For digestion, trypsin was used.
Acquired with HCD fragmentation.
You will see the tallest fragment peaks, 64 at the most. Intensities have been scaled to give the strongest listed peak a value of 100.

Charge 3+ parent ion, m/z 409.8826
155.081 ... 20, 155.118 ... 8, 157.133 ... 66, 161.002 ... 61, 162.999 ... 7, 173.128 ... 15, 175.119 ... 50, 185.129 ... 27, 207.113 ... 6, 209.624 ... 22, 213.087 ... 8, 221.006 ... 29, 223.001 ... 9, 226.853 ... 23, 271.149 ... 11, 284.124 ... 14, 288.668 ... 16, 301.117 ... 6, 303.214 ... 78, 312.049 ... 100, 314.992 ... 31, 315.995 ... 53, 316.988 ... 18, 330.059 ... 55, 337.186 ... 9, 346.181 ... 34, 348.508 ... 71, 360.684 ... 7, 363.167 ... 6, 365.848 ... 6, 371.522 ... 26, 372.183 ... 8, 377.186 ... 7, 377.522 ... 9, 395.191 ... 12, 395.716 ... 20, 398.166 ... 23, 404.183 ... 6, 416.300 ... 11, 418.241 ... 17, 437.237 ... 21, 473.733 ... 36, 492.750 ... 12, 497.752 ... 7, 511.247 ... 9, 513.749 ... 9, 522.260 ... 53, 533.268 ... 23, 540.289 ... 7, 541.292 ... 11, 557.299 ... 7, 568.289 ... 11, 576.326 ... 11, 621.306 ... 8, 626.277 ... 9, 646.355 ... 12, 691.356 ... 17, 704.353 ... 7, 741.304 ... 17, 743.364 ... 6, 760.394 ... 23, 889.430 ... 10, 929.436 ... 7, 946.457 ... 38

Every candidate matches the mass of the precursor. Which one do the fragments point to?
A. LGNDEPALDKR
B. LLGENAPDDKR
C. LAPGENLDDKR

C
Looking at matched b and y ions, we get 5 for A, 5 for B and 12 for C.

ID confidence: 99%
Peak labels:
a2	157.133
y1	175.119
b2	185.129
y3++	209.624
internal PGE	284.124
internal GEN	301.117
y2	303.214
y9+++	348.508
internal PGEN	398.166
y3	418.241
y8++	473.733
internal PGENL	511.247
y9-NH3++	513.749
y9++	522.260
y4	533.268
internal PGENLD	626.277
y5	646.355
y6-NH3	743.364
y6	760.394
y7	889.430
y8-NH3	929.436
y8	946.457